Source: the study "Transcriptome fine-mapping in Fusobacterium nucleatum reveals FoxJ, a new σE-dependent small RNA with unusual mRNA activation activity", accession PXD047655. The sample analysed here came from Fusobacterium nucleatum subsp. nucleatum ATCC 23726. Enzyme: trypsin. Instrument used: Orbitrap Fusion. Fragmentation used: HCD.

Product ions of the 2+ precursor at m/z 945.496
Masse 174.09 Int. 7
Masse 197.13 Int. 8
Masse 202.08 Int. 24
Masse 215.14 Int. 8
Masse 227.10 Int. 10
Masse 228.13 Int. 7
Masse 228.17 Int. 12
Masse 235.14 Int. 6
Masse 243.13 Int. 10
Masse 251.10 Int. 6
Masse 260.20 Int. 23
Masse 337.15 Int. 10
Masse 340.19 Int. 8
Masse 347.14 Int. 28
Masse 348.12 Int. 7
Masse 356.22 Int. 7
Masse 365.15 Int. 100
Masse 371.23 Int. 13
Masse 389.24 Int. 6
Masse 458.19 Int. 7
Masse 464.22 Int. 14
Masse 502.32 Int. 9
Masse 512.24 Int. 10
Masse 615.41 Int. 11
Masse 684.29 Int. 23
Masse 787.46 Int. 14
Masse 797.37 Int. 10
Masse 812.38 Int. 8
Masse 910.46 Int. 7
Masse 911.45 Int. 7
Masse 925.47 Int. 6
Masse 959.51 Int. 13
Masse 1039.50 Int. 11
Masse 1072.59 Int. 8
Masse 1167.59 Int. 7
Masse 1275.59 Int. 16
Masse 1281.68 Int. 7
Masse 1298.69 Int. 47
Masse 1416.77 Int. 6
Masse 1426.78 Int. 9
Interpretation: NSYVKPEIGDGDILEIK [very high, 99%]
Formula: C84H136N20O29
Calculated monoisotopic mass: 1888.9782 Da
Matched intensity: 78%
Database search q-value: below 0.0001
Protein: DNA mismatch repair protein MutS (mutS, Q8RFK2)
Taxon: Fusobacterium nucleatum
Measured neutral mass: 1888.977 Da
Residues the ladder does not order: N1-S2, P6-E7, G9-D10, G11-D12, I16-K17
Peak assignments: b3 (365.15), y12 (1298.69), b3-H2O (347.14), b2 (202.08), y2 (260.20), b12 (1275.59), b4 (464.22), y7 (787.46), y3-H2O (371.23), y9 (959.51), internal VK (228.17), y5 (615.41), internal PE (227.10), internal EI (243.13), a3 (337.15), internal PEIGD (512.24), y13 (1426.78), y4 (502.32), y10 (1072.59), internal PEI (340.19), internal EI-CO (215.14), a2 (174.09), b3-NH3 (348.12), internal ILE (356.22), y3 (389.24), internal SY (251.10)